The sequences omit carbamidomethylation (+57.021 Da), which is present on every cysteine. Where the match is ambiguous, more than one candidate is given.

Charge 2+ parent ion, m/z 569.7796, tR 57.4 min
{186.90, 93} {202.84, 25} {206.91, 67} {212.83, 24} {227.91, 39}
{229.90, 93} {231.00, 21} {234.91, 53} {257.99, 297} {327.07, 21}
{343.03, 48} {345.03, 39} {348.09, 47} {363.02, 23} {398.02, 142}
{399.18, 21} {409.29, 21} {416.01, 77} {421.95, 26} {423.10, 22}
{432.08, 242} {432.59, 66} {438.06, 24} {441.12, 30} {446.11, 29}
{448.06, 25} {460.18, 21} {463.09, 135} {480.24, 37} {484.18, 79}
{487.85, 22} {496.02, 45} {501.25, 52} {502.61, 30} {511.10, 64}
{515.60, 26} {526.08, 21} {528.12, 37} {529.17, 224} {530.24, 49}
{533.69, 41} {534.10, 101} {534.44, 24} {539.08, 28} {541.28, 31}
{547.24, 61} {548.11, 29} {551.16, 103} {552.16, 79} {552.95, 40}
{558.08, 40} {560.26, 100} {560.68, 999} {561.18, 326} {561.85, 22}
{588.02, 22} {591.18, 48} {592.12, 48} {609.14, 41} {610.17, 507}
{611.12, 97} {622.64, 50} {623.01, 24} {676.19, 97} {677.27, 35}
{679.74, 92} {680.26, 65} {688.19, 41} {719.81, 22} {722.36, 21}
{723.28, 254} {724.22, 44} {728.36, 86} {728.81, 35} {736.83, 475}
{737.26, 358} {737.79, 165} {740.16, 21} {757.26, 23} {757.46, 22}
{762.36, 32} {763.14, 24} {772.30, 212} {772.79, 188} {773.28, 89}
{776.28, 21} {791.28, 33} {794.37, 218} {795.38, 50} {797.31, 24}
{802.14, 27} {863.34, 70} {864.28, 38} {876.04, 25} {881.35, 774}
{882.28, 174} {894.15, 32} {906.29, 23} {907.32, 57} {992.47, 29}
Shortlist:
1) AWSAIFDNSK (0.99)
Molecular formula: C52H75N13O16 | Monoisotopic mass: 1137.5455 Da | Precursor mass error: -0.7 ppm | Intensity explained: 53% | Backbone bonds with an ion: 7 of 9 | Order not shown by the fragments: N8-K10
Peak annotations:
a2: 229.90
b2: 257.99
b3-H2O: 327.07
b3: 345.03
y3: 348.09
b4-H2O: 398.02
b4-H2O isotope: 399.18
b4: 416.01
y8-H2O^2+: 432.08
y4-NH3: 446.11
y4: 463.09
b5: 529.17
b5 isotope: 530.24
y9^2+: 534.10
prec-H2O^2+: 560.68
y5: 610.17
y5 isotope: 611.12
b6: 676.19
b6 isotope: 677.27
y6: 723.28
y6 isotope: 724.22
y7-H2O: 776.28
b7: 791.28
y7: 794.37
y7 isotope: 795.38
y8-H2O: 863.34
y8: 881.35
y8 isotope: 882.28

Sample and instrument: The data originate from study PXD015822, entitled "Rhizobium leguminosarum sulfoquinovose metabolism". Organism: Rhizobium cf. leguminosarum. The digestion used trypsin. Fragment spectra were generated by CID and measured on LTQ Orbitrap Elite. Fragment masses are of low resolution, good to about 0.5 m/z.